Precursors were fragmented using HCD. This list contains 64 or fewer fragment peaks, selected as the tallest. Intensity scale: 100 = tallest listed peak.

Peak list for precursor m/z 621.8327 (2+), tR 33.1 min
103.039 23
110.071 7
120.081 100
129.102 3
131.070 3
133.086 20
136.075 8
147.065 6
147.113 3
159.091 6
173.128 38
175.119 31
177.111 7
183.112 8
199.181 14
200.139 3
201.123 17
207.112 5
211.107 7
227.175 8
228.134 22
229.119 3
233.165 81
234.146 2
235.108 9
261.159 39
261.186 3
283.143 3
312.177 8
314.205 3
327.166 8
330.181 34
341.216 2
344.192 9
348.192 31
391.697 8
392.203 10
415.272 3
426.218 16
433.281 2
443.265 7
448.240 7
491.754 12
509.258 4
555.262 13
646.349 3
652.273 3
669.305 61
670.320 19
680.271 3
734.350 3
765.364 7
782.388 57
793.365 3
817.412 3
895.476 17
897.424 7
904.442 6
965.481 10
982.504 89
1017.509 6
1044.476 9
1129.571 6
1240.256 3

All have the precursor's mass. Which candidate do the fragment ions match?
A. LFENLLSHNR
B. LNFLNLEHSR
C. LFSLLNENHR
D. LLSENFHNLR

C

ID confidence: near certain, 99%
Identified fragments:
110.071: imm(H)
120.081: imm(F)
173.128: SL-CO internal
175.119: y1
183.112: SL-H2O internal
199.181: LL-CO internal
200.139: LN-CO internal
201.123: SL internal
207.112: FS-CO internal
227.175: LL internal
228.134: LN internal
233.165: a2
235.108: FS internal
261.159: b2
312.177: y2
314.205: SLL internal
330.181: b3-H2O
341.216: LLN internal
348.192: b3
391.697: y6²⁺
426.218: y3
443.265: b4-H2O
448.240: y7²⁺
491.754: y8²⁺
555.262: y4
652.273: y5-NH3
669.305: y5
765.364: y6-NH3
782.388: y6
895.476: y7
965.481: y8-NH3
982.504: y8
1129.571: y9